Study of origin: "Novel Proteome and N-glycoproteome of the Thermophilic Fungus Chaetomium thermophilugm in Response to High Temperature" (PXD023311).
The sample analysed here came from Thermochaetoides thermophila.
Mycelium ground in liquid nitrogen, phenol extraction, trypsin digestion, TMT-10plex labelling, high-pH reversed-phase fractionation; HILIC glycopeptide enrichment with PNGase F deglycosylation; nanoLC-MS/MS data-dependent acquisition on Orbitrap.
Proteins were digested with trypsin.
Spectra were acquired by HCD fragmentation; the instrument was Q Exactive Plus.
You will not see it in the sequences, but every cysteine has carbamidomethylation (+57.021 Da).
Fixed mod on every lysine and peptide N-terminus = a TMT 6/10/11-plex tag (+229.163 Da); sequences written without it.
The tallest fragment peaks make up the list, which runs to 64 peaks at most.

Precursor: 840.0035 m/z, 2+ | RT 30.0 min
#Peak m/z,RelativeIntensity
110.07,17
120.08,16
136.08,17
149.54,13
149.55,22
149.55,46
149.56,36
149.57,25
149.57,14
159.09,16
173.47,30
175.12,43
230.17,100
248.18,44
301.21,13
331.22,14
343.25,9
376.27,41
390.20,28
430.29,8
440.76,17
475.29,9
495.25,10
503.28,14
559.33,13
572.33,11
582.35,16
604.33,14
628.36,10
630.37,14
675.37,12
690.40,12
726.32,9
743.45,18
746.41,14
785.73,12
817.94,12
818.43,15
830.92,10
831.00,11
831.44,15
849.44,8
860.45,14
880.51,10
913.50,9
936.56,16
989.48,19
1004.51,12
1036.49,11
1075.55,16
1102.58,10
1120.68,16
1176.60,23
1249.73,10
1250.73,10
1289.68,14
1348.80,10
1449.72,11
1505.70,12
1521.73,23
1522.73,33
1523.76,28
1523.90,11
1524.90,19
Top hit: TVEALHLLGIVER (prob. 99%)
Modifications: only the fixed ones | Chemical formula: C73[13C]4H132N19[15N]O21 | Precursor mass error: -3.3 ppm | Explained intensity: 30% | Backbone bonds with an ion: 8 of 12 | From protein: Putative mRNA decapping protein (CTHT_0038110, G0S8A3) | Location: 192-204 | Precursor neutral mass: 1677.992 Da
Ions assigned:
m/z 175.12: y1
m/z 936.56: y8
m/z 1120.68: y10
m/z 1249.73: y11
m/z 1348.80: y12
m/z 331.22: b1
m/z 430.29: b2
m/z 559.33: b3
m/z 630.37: b4
m/z 743.45: b5
m/z 880.51: b6
m/z 440.76: b6^2
m/z 582.35: b9^2
m/z 831.00: p-18^2
m/z 110.07: imm H
m/z 230.17: tag ion
m/z 1250.73: y11+i